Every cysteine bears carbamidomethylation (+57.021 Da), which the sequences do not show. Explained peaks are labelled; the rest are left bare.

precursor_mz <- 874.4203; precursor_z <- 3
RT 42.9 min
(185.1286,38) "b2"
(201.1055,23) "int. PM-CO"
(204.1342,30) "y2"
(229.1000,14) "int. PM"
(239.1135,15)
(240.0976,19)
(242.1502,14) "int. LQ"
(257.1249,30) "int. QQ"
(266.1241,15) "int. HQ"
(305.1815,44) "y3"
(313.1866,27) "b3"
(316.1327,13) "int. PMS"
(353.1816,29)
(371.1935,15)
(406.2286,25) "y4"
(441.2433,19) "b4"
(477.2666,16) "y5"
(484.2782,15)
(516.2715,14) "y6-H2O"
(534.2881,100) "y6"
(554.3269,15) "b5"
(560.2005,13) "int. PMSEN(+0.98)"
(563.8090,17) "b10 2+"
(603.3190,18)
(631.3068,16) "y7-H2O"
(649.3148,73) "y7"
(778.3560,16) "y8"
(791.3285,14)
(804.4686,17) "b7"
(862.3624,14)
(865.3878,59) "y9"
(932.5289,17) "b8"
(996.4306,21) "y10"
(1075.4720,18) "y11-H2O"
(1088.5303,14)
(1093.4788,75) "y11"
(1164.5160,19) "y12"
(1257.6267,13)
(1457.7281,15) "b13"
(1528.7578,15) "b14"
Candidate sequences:
- ALQQLLHQHGMAEAPMSEN(+0.98)GATTGK | high, 99%
Mass error: +0.6 ppm; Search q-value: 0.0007; Protein: Uncharacterized protein (LMXM_31_0360, E9B2F7); Protein's organism: Leishmania mexicana

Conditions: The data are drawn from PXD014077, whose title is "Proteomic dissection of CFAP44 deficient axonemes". In terms of species, the sample is from Leishmania mexicana MHOM/GT/2001/U1103. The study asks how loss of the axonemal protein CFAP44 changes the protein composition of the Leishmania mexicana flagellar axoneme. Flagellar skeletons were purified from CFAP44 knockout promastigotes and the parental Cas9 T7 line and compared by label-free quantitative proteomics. Sample details: strain: MHOM/GT/2001/U1103 Cas9 T7; material: flagellar skeletons (axonemes) of promastigotes; genotype: parental (Cas9 T7); extract: detergent- and salt-insoluble flagellar skeleton fraction. The peptides result from digestion with trypsin. The mass spectrometer used was Q Exactive, with HCD as the fragmentation method.